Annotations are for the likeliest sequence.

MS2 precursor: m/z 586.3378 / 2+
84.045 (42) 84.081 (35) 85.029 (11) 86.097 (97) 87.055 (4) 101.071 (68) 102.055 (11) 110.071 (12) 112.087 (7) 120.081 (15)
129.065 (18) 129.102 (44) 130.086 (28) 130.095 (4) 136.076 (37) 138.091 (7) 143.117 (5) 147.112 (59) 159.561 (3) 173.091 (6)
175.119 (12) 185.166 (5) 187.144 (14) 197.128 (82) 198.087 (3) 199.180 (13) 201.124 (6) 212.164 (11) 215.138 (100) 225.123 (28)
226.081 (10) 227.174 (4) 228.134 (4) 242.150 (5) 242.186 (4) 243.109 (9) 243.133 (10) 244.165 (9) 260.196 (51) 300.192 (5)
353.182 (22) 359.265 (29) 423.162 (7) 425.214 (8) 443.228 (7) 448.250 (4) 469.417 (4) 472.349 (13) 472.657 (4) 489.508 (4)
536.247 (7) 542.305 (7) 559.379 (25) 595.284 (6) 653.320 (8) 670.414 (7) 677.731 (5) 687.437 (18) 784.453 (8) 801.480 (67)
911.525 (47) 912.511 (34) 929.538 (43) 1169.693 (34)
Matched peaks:
m/z 147.112: y1 +K
m/z 260.196: y2 +L
m/z 359.265: y3 +V
m/z 472.349: y4 +L
m/z 559.379: y5 +S
m/z 687.437: y6 +Q
m/z 801.480: y7 +N
m/z 929.538: y8 +Q
m/z 243.133: b2 +EI
m/z 129.102: y1-H2O
m/z 130.086: y1-NH3
m/z 242.186: y2-H2O
m/z 670.414: y6-NH3
m/z 784.453: y7-NH3
m/z 911.525: y8-H2O
m/z 912.511: y8-NH3
m/z 225.123: b2-H2O
m/z 353.182: b3-H2O
m/z 595.284: b5-H2O
m/z 102.055: a1
m/z 215.138: a2
m/z 201.124: int. SL
m/z 242.150: int. IQ
m/z 243.109: int. QN
m/z 300.192: int. SLV
m/z 84.045: Imm-E-H2O
m/z 84.081: Imm-K-NH3
m/z 86.097: Imm-L/I
m/z 87.055: Imm-N
m/z 101.071: Imm-Q
Possible peptides:
#1 EIQNQSLVLK: 0.99
Calculated monoisotopic mass: 1170.6608 Da | Error: +0.2 ppm | Matched intensity: 70% | Backbone bonds with an ion: 8 of 9 | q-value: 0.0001 | Protein match: Candidate alpha-L-fucosidase Glycoside hydrolase family 95 (Fjoh_3112, A5FF87) | Position in protein: 198-207 | Observed mass: 1170.661 Da | Residues the ladder does not order: E1-I2

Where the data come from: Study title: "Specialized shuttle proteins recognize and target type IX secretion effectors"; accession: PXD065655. The sample was sourced from Flavobacterium johnsoniae. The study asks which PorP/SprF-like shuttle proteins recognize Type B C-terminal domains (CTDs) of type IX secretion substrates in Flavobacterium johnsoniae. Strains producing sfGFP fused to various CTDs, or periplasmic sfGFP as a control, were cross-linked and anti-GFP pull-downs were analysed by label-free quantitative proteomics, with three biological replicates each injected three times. Conditions of this sample: strain: CJ1827 (streptomycin-resistant derivative of ATCC 17061); material: cell lysate; medium: Casitone Yeast Extract (CYE); extract: anti-GFP co-immunoprecipitation after DSSO cross-linking. The protein sample was treated with trypsin for digestion. Acquisition instrument: Q Exactive Plus. Fragment peaks have been charge-reduced to 1+ wherever their charge could be determined.